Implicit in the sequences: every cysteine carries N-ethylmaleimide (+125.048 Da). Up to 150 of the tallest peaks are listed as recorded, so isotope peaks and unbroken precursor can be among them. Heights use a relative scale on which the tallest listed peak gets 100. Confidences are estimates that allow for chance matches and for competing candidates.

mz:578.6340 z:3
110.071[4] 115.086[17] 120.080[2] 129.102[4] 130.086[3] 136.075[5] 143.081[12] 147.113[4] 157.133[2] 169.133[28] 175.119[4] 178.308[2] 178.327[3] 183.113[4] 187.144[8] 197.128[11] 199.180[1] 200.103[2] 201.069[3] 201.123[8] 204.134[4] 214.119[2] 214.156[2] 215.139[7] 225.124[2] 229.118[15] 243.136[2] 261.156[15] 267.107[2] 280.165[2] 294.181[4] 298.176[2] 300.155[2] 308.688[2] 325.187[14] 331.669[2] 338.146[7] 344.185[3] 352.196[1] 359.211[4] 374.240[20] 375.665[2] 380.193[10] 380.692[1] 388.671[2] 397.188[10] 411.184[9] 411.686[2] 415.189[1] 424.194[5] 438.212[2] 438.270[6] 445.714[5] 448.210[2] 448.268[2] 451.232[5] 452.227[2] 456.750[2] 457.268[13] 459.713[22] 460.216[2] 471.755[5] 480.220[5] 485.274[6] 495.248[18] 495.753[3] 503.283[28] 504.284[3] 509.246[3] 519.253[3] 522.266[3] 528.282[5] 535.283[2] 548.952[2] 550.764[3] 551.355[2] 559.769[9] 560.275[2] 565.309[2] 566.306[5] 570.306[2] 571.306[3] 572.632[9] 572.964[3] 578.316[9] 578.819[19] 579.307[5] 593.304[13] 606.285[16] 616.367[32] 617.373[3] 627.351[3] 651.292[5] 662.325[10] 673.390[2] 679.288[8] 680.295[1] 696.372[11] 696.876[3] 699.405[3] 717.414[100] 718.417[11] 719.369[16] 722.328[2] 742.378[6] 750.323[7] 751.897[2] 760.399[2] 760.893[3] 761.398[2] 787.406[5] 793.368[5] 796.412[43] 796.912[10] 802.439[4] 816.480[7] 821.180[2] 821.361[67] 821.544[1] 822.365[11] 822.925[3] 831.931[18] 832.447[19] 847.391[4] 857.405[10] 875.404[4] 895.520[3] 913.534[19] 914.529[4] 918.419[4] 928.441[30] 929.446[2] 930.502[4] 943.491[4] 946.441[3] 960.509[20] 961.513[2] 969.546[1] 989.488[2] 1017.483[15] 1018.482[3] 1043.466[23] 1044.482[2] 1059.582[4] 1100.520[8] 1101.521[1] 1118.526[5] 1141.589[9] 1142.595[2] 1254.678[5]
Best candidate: AAAEHLCPVTLELGGK (confidence 0.99)
Modified residues: only the fixed ones
Molecular formula: C76H124N20O24S
Precursor mass error: -0.9 ppm
Share of listed intensity explained: 65%
Backbone bonds with an ion: 15 of 15
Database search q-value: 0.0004
Measured neutral mass: 1732.880 Da
Residues the ladder does not order: none
Peak labels: 110.071 imm. H, 115.086 a(2), 129.102 y(1)-H2O, 130.086 y(1)-NH3, 143.081 b(2), 147.113 y(1), 169.133 internal-PV-CO, 183.113 internal-VT-H2O, 187.144 internal-TL-CO, 197.128 internal-PV, 201.123 internal-VT, 204.134 y(2), 214.119 b(3), 215.139 internal-TL, 225.124 internal-LE-H2O, 243.136 internal-LE, 261.156 y(3), 267.107 internal-EH, 280.165 internal-PVT-H2O, 298.176 internal-PVT, 308.688 y(6)++, 338.146 internal-AEH, 344.185 internal-TLE, 359.211 y(7)++, 374.240 y(4), 380.193 internal-EHL, 411.184 b(7)++, 411.686 b(7)++ isotope, 448.268 y(9)-H2O++, 451.232 internal-AEHL, 452.227 a(5), 457.268 y(9)++, 459.713 b(8)++, 460.216 b(8)++ isotope, 480.220 b(5), 485.274 y(5)-H2O, 503.283 y(5), 504.284 y(5) isotope, 509.246 b(9)++, 550.764 b(10)-H2O++, 559.769 b(10)++, 560.275 b(10)++ isotope, 565.309 a(6), 572.632 p-H2O+++, 572.964 p-H2O+++ isotope, 593.304 b(6), 616.367 y(6), 617.373 y(6) isotope, 696.372 y(12)++, 696.876 y(12)++ isotope, 699.405 y(7)-H2O, 717.414 y(7), 718.417 y(7) isotope, 760.893 y(13)++, 761.398 y(13)++ isotope, 787.406 y(14)-H2O++, 793.368 a(7), 796.412 y(14)++, 796.912 y(14)++ isotope, 816.480 y(8), 821.361 b(7), 822.365 b(7) isotope, 822.925 y(15)-H2O++, 831.931 y(15)++, 895.520 y(9)-H2O, 913.534 y(9), 914.529 y(9) isotope, 918.419 b(8), 989.488 a(9), 1017.483 b(9), 1018.482 b(9) isotope, 1100.520 b(10)-H2O, 1101.521 b(10)-H2O isotope, 1118.526 b(10), 1141.589 y(10), 1142.595 y(10) isotope, 1254.678 y(11)
Likely also present: LDADDVAYFK (2+, m/z 578.78): 229.118 b(2), 294.181 y(2), 300.155 b(3), 528.282 y(4), 627.351 y(5), 742.378 y(6), 857.405 y(7), 928.441 y(8), 1043.466 y(9)

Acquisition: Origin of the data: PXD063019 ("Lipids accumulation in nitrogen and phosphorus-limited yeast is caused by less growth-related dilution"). Species in the dataset: Yarrowia lipolytica and Rhodotorula toruloides. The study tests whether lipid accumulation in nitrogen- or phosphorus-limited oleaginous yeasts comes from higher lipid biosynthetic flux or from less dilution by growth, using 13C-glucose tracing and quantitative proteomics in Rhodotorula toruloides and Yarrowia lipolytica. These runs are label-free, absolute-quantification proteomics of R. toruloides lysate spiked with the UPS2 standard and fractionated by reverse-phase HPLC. Sample conditions: strain: IFO0880; material: cells; method: label-free data-dependent acquisition, Orbitrap Fusion Lumos. The digesting enzyme was trypsin. MS2 fragmentation method: HCD.